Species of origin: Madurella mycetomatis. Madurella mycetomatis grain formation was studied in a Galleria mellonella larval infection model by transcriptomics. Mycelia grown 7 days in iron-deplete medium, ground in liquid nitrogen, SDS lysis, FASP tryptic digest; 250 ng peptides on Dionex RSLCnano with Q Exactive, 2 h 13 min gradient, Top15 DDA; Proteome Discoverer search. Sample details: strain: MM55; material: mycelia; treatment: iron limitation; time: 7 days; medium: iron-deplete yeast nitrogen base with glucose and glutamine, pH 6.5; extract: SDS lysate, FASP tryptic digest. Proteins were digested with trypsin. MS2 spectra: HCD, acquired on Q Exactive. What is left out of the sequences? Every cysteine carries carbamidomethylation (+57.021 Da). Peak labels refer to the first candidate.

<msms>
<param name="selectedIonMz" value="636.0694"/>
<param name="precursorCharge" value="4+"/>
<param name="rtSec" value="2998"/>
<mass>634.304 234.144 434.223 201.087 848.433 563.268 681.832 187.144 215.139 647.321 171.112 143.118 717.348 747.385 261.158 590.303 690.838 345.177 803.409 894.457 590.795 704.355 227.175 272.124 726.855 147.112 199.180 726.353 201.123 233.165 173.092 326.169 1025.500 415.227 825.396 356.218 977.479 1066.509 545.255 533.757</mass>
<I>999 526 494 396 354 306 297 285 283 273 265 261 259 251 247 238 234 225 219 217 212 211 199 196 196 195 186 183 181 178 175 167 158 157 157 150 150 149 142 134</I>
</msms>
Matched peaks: 143.12 internal GL-CO; 147.11 y1; 171.11 internal GL; 173.09 y3-H2O++; 187.14 internal TI-CO; 201.09 internal AE; 215.14 internal TI; 234.14 y2; 272.12 internal VN(deam)G; 345.18 y3-H2O; 434.22 y4; 533.76 b9++; 545.26 y5-H2O; 563.27 y5; 590.30 b10++; 634.30 y6; 647.32 b11++; 681.83 y13++; 690.84 b12++; 717.35 b13-H2O++; 726.35 b13++; 726.86 b13++ isotope; 747.39 y7; 848.43 y8; 894.46 b7; 977.48 y9; 1066.51 b9
Proposed sequence: KHHQTYVN(deam)GLNSALETIAEAESK
Reliability: 0.90
Could also be: nothing close
Modifications: deamidation on N8 | Mass error: -0.9 ppm | Precursor neutral mass: 2540.248 Da | Order not shown by the fragments: K1-V7, N8-G9, A20-E21